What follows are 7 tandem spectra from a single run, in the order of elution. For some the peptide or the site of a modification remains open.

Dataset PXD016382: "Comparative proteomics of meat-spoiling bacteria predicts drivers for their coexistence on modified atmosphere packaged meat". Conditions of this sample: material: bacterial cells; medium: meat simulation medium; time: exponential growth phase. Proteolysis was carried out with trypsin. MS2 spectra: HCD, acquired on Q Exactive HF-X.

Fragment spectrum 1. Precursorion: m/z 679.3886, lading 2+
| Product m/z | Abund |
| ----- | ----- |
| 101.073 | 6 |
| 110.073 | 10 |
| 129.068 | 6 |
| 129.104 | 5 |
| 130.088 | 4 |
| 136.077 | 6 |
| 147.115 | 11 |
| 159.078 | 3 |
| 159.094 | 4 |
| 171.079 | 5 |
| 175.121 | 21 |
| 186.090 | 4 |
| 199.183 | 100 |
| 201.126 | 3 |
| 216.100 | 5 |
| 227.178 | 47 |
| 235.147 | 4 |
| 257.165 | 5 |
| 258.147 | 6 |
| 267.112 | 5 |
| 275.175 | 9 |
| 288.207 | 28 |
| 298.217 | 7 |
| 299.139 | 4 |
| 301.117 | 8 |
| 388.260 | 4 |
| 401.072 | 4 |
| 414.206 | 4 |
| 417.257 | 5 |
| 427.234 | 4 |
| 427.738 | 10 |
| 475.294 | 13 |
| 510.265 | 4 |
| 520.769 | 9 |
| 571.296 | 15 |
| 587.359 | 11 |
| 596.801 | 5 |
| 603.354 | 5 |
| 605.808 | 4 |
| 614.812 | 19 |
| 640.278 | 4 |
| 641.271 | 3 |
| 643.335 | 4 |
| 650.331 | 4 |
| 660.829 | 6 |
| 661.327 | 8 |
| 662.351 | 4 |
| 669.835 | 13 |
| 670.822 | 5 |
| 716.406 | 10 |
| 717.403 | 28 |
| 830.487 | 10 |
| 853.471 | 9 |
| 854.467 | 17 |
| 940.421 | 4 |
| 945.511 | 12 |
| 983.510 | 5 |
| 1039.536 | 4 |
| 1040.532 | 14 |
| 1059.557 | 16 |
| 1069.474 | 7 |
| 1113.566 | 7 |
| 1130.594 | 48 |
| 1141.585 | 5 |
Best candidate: IIANDLNQSIQK picked at isotope +1, probability 99%
PTMs: none
Intensity explained: 55%
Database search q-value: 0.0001
Ions assigned: 147.115 is y1, 275.175 is y2, 388.260 is y3, 475.294 is y4, 603.354 is y5, 717.403 is y6, 830.487 is y7, 945.511 is y8, 1059.557 is y9, 1130.594 is y10, 227.178 is b2, 298.217 is b3, 129.104 is y1-H2O, 130.088 is y1-NH3, 257.165 is y2-H2O, 258.147 is y2-NH3, 1113.566 is y10-NH3, 510.265 is b5-NH3, 199.183 is a2, 186.090 is internal-AN, 201.126 is internal-SI, 216.100 is internal-QS, 301.117 is internal-AND, 414.206 is internal-IAND, 101.073 is immonium Q

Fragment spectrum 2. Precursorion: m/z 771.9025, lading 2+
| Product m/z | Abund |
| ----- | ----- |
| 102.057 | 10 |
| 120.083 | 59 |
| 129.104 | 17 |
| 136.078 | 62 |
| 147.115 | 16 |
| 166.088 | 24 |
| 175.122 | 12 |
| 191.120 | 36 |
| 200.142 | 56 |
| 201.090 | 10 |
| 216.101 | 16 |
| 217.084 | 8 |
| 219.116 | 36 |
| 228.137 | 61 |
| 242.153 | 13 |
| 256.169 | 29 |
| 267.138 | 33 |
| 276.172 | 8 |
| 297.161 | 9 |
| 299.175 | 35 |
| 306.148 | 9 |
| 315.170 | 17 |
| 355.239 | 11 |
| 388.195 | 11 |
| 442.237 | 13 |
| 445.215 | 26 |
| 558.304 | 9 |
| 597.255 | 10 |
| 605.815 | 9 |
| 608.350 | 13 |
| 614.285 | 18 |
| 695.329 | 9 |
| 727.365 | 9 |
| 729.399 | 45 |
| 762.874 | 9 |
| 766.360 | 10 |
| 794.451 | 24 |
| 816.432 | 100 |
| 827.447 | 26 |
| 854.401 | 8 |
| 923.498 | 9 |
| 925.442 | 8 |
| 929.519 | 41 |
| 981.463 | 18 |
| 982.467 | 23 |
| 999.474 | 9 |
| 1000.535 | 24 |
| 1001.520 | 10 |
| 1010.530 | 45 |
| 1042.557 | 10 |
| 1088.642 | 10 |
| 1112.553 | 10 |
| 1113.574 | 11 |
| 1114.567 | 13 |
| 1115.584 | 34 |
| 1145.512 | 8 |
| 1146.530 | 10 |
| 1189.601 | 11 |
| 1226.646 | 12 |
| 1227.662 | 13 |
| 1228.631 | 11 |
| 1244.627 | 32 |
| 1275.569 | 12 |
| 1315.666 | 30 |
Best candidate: NLAEDAISPEQVTR, probability 99%
PTMs: none
Intensity explained: 37%
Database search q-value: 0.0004
Termini: one end was not made by the enzyme
Ions assigned: 175.122 is y1, 276.172 is y2, 729.399 is y6, 816.432 is y7, 929.519 is y8, 1115.584 is y10, 1244.627 is y11, 1315.666 is y12, 228.137 is b2, 299.175 is b3, 614.285 is b6, 727.365 is b7, 597.255 is b6-NH3, 200.142 is a2, 102.057 is immonium E

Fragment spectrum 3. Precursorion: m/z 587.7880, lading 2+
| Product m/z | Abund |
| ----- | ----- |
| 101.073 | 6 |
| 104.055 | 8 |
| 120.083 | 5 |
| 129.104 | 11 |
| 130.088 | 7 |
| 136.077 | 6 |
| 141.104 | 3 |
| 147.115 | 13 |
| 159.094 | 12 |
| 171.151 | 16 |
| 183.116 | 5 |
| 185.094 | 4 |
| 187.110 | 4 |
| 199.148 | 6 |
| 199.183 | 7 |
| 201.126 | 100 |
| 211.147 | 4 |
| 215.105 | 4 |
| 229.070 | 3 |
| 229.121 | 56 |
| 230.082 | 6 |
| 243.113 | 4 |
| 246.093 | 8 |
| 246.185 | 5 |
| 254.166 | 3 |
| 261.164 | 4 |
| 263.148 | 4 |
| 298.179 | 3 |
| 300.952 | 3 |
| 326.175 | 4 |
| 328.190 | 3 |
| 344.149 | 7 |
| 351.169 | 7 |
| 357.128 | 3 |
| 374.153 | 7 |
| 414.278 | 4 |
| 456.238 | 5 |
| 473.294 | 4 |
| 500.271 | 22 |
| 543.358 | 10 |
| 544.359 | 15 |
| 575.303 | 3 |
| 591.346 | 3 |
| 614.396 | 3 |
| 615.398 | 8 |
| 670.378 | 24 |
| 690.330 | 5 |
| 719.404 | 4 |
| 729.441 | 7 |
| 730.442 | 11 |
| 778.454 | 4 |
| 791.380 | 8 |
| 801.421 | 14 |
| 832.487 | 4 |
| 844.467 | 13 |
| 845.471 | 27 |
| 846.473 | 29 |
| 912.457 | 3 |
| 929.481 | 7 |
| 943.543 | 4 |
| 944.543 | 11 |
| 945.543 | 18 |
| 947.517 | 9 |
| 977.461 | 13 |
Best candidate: MNQMGLPRPM, probability 80%
Ions assigned: 500.271 is y4, 670.378 is y6, 801.421 is y7, 929.481 is y8, 246.093 is b2, 374.153 is b3, 912.457 is y8-NH3, 229.070 is b2-NH3, 357.128 is b3-NH3, 101.073 is immonium Q, 104.055 is immonium M

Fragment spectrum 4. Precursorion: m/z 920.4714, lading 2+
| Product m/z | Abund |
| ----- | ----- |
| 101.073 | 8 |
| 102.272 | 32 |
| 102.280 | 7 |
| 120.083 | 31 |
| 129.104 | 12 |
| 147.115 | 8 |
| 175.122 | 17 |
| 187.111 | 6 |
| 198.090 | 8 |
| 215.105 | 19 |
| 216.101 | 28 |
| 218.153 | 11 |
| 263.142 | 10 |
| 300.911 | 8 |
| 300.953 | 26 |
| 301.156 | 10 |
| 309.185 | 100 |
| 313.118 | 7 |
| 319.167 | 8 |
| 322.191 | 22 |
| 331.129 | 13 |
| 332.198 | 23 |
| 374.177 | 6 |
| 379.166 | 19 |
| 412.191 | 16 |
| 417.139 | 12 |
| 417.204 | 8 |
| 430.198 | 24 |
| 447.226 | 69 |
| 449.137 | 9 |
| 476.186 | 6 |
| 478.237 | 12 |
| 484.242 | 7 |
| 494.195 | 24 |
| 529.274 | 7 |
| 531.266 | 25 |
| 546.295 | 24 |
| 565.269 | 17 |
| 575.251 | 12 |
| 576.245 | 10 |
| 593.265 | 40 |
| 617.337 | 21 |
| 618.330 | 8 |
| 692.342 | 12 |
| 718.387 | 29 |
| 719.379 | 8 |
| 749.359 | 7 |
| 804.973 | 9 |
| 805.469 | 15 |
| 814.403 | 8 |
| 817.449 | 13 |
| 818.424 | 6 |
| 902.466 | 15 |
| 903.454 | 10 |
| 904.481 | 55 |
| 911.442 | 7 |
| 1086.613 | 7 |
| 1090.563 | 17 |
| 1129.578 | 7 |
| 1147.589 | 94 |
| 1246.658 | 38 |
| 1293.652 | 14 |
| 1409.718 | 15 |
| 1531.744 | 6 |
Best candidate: VDSQYVGWSVTAVDNAK picked at isotope +1, probability 90%
PTMs: none
Intensity explained: 64%
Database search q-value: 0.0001
Taxon: Leuconostoc gasicomitatum
Ions assigned: 147.115 is y1, 218.153 is y2, 332.198 is y3, 447.226 is y4, 546.295 is y5, 617.337 is y6, 718.387 is y7, 817.449 is y8, 904.481 is y9, 1090.563 is y10, 1147.589 is y11, 1246.658 is y12, 1409.718 is y13, 215.105 is b2, 430.198 is b4, 593.265 is b5, 692.342 is b6, 749.359 is b7, 1293.652 is b12, 129.104 is y1-H2O, 529.274 is y5-NH3, 1129.578 is y11-H2O, 412.191 is b4-H2O, 575.251 is b5-H2O, 576.245 is b5-NH3, 187.111 is a2, 565.269 is a5, 911.442 is precursor-NH3^2+, 198.090 is internal-SQ-H2O, 216.101 is internal-SQ, 263.142 is internal-YV, 313.118 is internal-DSQ-H2O, 331.129 is internal-DSQ, 379.166 is internal-SQY, 478.237 is internal-SQYV, 494.195 is internal-DSQY, 101.073 is immonium Q

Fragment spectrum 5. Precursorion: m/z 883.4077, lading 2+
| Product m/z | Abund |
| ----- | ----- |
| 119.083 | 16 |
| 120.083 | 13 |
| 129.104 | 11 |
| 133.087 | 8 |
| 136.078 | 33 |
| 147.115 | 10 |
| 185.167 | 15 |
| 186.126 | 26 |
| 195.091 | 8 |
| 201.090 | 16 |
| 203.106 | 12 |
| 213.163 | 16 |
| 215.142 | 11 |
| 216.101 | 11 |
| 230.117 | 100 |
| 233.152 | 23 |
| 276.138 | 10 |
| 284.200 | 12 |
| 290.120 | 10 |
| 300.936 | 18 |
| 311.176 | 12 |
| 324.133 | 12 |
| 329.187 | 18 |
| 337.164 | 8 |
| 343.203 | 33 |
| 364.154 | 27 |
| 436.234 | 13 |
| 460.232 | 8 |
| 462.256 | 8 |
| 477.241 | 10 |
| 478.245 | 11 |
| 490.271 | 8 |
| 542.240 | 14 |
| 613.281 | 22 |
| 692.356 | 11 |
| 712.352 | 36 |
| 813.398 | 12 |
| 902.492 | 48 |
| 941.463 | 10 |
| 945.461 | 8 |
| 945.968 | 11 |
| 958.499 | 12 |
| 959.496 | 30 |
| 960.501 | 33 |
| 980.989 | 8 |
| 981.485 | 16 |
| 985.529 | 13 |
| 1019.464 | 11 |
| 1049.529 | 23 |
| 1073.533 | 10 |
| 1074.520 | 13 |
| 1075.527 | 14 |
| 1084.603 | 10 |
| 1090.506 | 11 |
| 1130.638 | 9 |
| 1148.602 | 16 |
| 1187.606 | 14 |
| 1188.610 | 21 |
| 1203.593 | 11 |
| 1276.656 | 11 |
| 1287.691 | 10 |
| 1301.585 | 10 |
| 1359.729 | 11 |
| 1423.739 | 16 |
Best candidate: GHEFAAVTQNMDMTTL, probability 99%
PTMs: none
Intensity explained: 16%
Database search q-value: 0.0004
Taxon: Leuconostoc gasicomitatum
Termini: one end was not made by the enzyme
Ions assigned: 233.152 is y2, 195.091 is b2, 324.133 is b3, 542.240 is b5, 613.281 is b6, 712.352 is b7, 813.398 is b8, 941.463 is b9, 1301.585 is b12, 215.142 is y2-H2O, 120.083 is immonium F

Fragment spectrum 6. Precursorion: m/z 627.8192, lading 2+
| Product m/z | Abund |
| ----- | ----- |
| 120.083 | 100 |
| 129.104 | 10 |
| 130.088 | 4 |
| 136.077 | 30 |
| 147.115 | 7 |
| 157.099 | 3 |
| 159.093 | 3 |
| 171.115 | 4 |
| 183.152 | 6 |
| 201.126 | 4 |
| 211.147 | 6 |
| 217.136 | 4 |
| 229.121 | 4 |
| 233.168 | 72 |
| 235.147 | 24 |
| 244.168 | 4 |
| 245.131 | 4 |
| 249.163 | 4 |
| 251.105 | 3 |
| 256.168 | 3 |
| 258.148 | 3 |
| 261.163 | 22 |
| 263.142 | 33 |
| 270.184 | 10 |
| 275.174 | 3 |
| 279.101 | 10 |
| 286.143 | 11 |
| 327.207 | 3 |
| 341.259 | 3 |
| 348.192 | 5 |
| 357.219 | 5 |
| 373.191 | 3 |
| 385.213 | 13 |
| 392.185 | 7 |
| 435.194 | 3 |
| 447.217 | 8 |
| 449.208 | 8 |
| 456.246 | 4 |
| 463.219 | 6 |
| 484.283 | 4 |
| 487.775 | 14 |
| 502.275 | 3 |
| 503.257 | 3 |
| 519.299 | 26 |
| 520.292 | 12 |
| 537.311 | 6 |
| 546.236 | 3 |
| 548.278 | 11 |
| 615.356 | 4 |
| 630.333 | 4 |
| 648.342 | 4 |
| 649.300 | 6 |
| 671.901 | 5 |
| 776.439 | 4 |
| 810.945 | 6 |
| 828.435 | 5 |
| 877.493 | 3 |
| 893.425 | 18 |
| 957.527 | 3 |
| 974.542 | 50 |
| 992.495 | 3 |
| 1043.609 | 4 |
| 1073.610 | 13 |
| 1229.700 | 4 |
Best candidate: VYVPFWN[Deamidated]SNK, probability 98%
PTMs: deamidation on N7
Intensity explained: 39%
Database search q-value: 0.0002
Ions assigned: 147.115 is y1, 348.192 is y3, 463.219 is y4, 649.300 is y5, 893.425 is y7, 447.217 is y7^2+, 992.495 is y8, 263.142 is b2, 129.104 is y1-H2O, 130.088 is y1-NH3, 245.131 is b2-H2O, 235.147 is a2, 120.083 is immonium F, 136.077 is immonium Y, 159.093 is immonium W

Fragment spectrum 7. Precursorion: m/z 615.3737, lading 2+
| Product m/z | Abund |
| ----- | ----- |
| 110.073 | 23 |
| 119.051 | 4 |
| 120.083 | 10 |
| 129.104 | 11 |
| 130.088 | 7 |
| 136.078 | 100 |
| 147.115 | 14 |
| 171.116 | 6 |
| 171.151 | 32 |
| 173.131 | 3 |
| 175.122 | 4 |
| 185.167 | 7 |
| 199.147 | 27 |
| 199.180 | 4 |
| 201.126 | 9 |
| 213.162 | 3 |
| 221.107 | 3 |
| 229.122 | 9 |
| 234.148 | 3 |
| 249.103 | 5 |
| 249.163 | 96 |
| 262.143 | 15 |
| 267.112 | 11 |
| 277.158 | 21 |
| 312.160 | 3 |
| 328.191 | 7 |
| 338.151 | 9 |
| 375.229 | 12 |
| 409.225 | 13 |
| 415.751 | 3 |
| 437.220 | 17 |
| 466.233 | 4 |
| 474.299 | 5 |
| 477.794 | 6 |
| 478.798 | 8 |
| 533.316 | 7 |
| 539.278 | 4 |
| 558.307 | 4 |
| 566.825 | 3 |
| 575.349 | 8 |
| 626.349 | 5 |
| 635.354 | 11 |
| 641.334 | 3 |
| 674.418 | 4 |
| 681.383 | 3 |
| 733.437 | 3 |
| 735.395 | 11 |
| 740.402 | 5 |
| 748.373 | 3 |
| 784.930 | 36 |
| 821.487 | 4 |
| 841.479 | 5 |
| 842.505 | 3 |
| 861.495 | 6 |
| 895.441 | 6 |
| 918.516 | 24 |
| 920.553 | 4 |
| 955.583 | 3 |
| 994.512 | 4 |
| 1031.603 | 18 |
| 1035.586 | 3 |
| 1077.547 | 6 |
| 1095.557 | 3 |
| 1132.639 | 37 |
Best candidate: VVIGGASIWLSK, probability 99%
PTMs: none
Intensity explained: 20%
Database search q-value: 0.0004
Termini: one end was not made by the enzyme
Ions assigned: 147.115 is y1, 234.148 is y2, 533.316 is y4, 733.437 is y6, 861.495 is y8, 918.516 is y9, 1031.603 is y10, 199.147 is b2, 129.104 is y1-H2O, 130.088 is y1-NH3, 171.151 is a2